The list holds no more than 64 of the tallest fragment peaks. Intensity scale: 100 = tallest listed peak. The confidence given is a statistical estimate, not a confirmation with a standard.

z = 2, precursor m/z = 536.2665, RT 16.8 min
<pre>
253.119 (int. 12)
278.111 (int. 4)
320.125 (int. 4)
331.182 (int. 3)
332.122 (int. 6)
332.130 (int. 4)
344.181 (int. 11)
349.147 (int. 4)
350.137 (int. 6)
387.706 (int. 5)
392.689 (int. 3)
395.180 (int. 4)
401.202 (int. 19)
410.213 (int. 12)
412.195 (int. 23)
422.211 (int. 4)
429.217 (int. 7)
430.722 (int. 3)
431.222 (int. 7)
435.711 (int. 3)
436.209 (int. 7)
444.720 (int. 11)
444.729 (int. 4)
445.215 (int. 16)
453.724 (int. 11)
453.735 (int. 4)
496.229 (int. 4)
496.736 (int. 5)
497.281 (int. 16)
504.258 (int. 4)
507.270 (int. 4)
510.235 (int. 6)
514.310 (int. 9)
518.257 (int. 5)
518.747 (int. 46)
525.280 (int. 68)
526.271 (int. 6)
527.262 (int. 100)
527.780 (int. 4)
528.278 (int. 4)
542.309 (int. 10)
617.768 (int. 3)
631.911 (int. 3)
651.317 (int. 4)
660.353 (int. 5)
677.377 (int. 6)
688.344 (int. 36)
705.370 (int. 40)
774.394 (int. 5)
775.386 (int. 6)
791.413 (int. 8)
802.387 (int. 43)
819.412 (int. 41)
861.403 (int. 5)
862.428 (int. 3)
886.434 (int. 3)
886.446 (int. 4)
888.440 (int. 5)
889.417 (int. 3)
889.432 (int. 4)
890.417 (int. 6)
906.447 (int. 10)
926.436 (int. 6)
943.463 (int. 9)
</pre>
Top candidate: QGSRIYNSF
Posterior probability: 0.99
Competing matches: n/a
Mods: none; Elemental formula: C47H70N14O15; Calculated mass: 1070.5145 Da; Precursor error: +3.7 ppm; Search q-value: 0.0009; Protein: NADH dehydrogenase [ubiquinone] 1 alpha subcomplex subunit 10, mitochondrial (Ndufa10, Q99LC3); Protein positions: 323-331; Precursor neutral mass: 1070.518 Da
Identified fragments: 253.119 (y2), 344.181 (b6-H2O²⁺), 349.147 (y3-H2O), 350.137 (y3-NH3), 401.202 (b7-H2O²⁺), 410.213 (b7²⁺), 412.195 (b4-NH3), 429.217 (b4), 444.720 (b8-H2O²⁺), 445.215 (b8-NH3²⁺), 453.724 (b8²⁺), 514.310 (a5), 525.280 (b5-NH3), 527.262 (precursor-H2O²⁺), 542.309 (b5), 677.377 (a6), 688.344 (b6-NH3), 705.370 (b6), 791.413 (a7), 802.387 (b7-NH3), 819.412 (b7), 886.446 (y7), 888.440 (b8-H2O), 889.417 (b8-NH3), 906.447 (b8), 926.436 (y8-NH3), 943.463 (y8)

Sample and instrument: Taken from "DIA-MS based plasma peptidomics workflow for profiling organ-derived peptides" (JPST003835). Sampled organism(s): Mus musculus. Sample conditions: material: plasma; extract: endogenous peptide extract. The peptides were measured without protease digestion. Spectrometer: timsTOF HT.